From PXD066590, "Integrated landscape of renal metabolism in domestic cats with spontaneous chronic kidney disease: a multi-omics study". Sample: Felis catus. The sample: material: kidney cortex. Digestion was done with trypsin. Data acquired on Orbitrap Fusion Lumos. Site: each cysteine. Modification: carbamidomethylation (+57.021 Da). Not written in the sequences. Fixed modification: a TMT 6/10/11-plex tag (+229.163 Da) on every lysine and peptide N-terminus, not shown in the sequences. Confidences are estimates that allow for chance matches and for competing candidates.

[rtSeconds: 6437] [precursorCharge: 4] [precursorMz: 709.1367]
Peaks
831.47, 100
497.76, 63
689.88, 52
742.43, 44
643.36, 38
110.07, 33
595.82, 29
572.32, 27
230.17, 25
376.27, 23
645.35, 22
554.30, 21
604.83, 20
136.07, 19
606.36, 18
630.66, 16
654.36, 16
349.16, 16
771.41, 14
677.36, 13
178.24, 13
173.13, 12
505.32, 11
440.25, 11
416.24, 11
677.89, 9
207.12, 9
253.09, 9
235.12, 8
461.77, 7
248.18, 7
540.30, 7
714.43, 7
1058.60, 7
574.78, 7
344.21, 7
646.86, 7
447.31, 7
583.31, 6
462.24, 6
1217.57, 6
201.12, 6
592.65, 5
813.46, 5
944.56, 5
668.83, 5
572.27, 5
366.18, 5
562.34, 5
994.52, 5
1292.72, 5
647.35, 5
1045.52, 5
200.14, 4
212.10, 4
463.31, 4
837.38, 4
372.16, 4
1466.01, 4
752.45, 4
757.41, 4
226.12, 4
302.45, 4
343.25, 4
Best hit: NLDAVHDITVAYPHNIPQTEK (confidence 99%)
Modifications: only the fixed ones | Calculated mass: 2832.5176 Da | Precursor mass error: +0.0 ppm | Share of listed intensity explained: 83% | Precursor neutral mass: 2832.518 Da | Order taken from the database: L2-D3, P13-H14, P17-Q18
Fragment assignments: 110.07 (H immonium) | 136.07 (Y immonium) | 173.13 (TV-28 internal) | 201.12 (TV internal) | 207.12 (PH-28 internal) | 226.12 (PQ internal) | 230.17 (intact tag) | 235.12 (PH internal) | 253.09 (HD internal) | 344.21 (b1) | 349.16 (PHN internal) | 366.18 (HDI internal) | 376.27 (y1) | 416.24 (y5^2+) | 440.25 (b6^2+) | 462.24 (PHNI internal) | 497.76 (b7^2+) | 505.32 (y2) | 554.30 (b8^2+) | 572.32 (b3) | 592.65 (b14^3+) | 595.82 (b9-18^2+) | 604.83 (b9^2+) | 606.36 (y3) | 630.66 (b15^3+) | 643.36 (b4) | 645.35 (b10-18^2+) | 646.86 (y9^2+) | 654.36 (b10^2+) | 689.88 (b11^2+) | 714.43 (a5) | 742.43 (b5) | 771.41 (b12^2+) | 831.47 (y5) | 944.56 (y6) | 1058.60 (y7) | 1292.72 (y9)